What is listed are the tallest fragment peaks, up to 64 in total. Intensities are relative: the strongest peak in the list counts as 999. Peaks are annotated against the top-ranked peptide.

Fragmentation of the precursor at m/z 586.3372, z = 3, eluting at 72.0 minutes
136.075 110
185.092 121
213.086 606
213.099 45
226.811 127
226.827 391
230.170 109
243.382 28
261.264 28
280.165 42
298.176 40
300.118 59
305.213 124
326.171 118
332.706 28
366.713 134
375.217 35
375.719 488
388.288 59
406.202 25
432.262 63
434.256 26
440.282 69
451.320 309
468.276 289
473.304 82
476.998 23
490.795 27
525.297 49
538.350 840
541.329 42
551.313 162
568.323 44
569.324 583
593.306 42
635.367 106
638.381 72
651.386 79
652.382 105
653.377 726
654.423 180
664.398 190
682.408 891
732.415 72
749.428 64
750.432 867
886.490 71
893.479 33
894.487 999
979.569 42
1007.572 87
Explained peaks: 136.075 is imm. Y | 185.092 is internal PD-28 | 213.086 is internal PD | 300.118 is internal PDS | 305.213 is whole tag | 326.171 is internal LPD | 366.713 is y4-18^2 | 375.719 is y4^2 | 432.262 is y5^2 | 440.282 is a1 | 451.320 is y1 | 468.276 is b1 | 538.350 is y2 | 541.329 is a2 | 551.313 is b2-18 | 569.324 is b2 | 635.367 is y3-18 | 653.377 is y3 | 664.398 is b3-18 | 682.408 is b3 | 732.415 is y4-18 | 750.432 is y4 | 894.487 is b5 | 979.569 is a6 | 1007.572 is b6
Peptide matches: {"[TMTpro]-YTLPDLPDSK[TMTpro]": 0.99}
Modifications: a TMTpro tag on the N-terminus and a TMTpro tag on K10 | Elemental formula: C68[13C]14H131N13[15N]4O24 | Monoisotopic mass: 1755.9904 Da | Bond coverage: 8 of 9 | Organism: Bdellovibrio bacteriovorus

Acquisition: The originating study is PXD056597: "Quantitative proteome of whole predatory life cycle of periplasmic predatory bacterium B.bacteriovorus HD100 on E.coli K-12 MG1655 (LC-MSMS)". The sample comes from Bdellovibrio bacteriovorus HD100. Experimental condition: strain: HD100 and K-12 MG1655; material: cell pellet; genotype: wild type; medium: Ca/HEPES buffer. Digestion protease: trypsin. Instrument for these spectra: Orbitrap Fusion Lumos.